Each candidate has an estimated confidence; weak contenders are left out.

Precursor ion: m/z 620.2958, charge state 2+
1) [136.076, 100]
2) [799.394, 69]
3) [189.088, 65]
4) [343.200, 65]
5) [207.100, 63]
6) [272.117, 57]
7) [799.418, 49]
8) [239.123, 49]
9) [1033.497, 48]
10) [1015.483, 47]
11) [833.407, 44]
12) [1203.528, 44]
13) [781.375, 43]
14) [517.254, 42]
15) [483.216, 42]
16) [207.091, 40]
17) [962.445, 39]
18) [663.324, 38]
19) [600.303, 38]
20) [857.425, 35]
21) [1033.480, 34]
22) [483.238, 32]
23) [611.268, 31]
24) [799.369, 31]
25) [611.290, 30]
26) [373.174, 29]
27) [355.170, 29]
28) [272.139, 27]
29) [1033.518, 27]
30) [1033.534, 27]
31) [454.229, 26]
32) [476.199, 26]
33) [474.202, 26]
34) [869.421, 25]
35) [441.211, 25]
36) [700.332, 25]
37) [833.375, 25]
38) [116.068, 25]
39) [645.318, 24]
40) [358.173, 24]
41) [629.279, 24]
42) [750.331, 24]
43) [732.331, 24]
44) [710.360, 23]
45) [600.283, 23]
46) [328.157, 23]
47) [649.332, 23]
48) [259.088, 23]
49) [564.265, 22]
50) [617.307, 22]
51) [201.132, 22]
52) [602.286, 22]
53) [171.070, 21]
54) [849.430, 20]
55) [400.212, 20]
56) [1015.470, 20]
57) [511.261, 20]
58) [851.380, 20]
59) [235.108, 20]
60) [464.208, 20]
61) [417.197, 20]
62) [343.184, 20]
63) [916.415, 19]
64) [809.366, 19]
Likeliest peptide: VGDVTGAQAYAST
Estimated confidence: almost certain
Could also be: nothing close
Modified residues: none | Precursor error: -0.7 ppm | Matched intensity: 39% | Bond coverage: 6 of 12 | Observed mass: 1238.577 Da
Fragment ions:
m/z 207.100: y2+
m/z 441.211: y4+
m/z 869.421: y9+
m/z 272.117: b3+
m/z 600.303: b7+
m/z 799.394: b9+
m/z 962.445: b10+
m/z 1033.497: b11+
m/z 189.088: y2-H2O+
m/z 750.331: y8-H2O+
m/z 851.380: y9-H2O+
m/z 454.229: b5-H2O+
m/z 511.261: b6-H2O+
m/z 710.360: b8-H2O+
m/z 781.375: b9-H2O+
m/z 1015.483: b11-H2O+
m/z 611.290: precursor-H2O++
m/z 358.173: internal TGAQ
m/z 373.174: internal GDVT
m/z 136.076: imm Y

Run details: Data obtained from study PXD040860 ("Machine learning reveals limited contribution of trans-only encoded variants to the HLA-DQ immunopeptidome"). The sample comes from Homo sapiens. Recorded for this sample: run type: fraction series; strain: IHW09052; material: HLA-homozygous B lymphoblastoid cells; medium: RPMI with 15% fetal bovine serum and sodium pyruvate; extract: HLA-DQ-bound peptides (SPVL3 antibody affinity eluate); fraction: RP-HPLC fraction 17. The peptides under study were measured in the absence of a protease digestion step. MS instrument: TripleTOF 5600.